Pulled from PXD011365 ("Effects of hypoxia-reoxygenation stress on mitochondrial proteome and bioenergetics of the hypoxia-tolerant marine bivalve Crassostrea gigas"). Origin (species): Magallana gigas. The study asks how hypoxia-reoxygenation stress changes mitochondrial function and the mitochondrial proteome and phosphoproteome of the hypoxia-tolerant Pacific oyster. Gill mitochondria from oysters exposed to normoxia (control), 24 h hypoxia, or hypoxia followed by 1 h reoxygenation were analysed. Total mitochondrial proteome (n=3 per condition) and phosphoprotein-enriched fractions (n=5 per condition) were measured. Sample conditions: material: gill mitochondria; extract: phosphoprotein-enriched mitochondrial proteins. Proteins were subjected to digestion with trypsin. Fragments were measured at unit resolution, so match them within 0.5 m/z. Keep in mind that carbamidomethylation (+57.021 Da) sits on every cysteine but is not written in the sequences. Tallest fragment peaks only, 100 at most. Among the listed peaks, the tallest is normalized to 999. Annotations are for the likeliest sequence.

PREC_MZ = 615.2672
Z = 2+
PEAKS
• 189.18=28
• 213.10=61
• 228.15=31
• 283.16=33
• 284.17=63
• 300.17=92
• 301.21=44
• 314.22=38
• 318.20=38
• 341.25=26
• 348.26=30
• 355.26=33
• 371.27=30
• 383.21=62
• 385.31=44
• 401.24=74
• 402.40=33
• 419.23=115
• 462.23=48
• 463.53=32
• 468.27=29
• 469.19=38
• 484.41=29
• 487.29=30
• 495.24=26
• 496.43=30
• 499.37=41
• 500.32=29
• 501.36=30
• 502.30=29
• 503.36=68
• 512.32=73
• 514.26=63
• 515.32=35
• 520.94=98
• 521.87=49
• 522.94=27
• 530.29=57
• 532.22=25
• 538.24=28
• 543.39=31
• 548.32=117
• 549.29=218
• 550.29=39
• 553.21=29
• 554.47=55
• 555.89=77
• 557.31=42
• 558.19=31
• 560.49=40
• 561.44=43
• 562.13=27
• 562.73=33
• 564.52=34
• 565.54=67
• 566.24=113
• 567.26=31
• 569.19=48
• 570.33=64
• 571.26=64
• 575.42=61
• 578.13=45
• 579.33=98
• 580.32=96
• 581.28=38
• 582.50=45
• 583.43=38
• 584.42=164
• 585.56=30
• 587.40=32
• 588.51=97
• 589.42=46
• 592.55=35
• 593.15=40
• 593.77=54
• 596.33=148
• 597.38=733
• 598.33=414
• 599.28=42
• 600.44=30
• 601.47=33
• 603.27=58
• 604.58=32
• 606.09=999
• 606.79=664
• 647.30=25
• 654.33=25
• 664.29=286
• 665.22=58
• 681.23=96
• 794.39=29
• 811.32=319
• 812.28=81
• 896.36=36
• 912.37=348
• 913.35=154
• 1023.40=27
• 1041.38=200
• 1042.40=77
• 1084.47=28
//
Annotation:
- y3, 348.26
- y4, 462.23
- y5, 549.29
- y6, 664.29
- y7, 811.32
- y8, 912.37
- y9, 1041.38
- b3, 318.20
- b4, 419.23
- b5, 566.24
- b6, 681.23
- y5-NH3, 532.22
- y9-H2O, 1023.40
- b3-H2O, 300.17
- b4-H2O, 401.24
- b5-H2O, 548.32
- precursor-H2O++, 606.09
- y5 isotope, 550.29
- b5 isotope, 567.26
- y6 isotope, 665.22
- y7 isotope, 812.28
- y8 isotope, 913.35
- y9 isotope, 1042.40
Possible identities: {"TSETFDSNSNK": 0.99}
Mods: none
Calculated monoisotopic mass: 1228.5208 Da
Precursor error: -0.8 ppm
Matched intensity: 40%